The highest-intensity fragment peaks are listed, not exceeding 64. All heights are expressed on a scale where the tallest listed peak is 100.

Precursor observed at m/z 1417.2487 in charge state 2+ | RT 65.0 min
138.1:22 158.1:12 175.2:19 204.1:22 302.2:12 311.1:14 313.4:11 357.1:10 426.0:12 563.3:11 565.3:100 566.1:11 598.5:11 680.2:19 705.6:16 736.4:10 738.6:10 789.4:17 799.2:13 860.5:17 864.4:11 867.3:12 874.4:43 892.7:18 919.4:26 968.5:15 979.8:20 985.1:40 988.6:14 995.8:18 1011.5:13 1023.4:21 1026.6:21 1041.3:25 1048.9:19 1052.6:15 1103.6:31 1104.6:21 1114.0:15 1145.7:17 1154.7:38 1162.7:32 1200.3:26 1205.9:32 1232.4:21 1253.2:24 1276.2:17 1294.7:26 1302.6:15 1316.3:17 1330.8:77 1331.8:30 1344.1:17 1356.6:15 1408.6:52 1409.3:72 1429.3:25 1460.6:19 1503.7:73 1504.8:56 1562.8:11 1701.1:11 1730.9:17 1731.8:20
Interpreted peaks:
175.2	y1 +R
565.3	y5
680.2	y6 +D
1162.7	y11
1503.7	y14 +PPF
1730.9	y16 +NL
1023.4	y19^2 +AKD
789.4	b7
860.5	b8 +A
988.6	b9 +K
1103.6	b10 +D
1330.8	b12 +NL
158.1	y1-NH3
598.5	a6
1408.6	prec-H2O^2
566.1	y5 M+1
1104.6	b10 M+1
1331.8	b12 M+1
1504.8	y14 M+1
1731.8	y16 M+1
Assignment: VLAQDVYAKDNLPPFPASVKDGYAVR, probability 90%
PTMs: none
Chemical formula: C130H201N33O38
Error: +0.6 ppm
Intensity explained: 42%
Bond coverage: 9 of 25
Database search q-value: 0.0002
Protein: Gephyrin (Gphn, Q8BUV3)
Position in protein: 387-412
Species: Mus musculus
Measured neutral mass: 2832.483 Da

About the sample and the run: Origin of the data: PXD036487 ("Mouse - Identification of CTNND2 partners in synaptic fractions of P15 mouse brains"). Material from Mus musculus was analysed. The sample: strain: Swiss; material: brain synaptic membrane fraction; time: postnatal day 15. The protease used was trypsin. Tandem mass spectra were obtained on Orbitrap Fusion by means of HCD fragmentation. Fragments were measured at unit resolution, so match them within 0.5 m/z.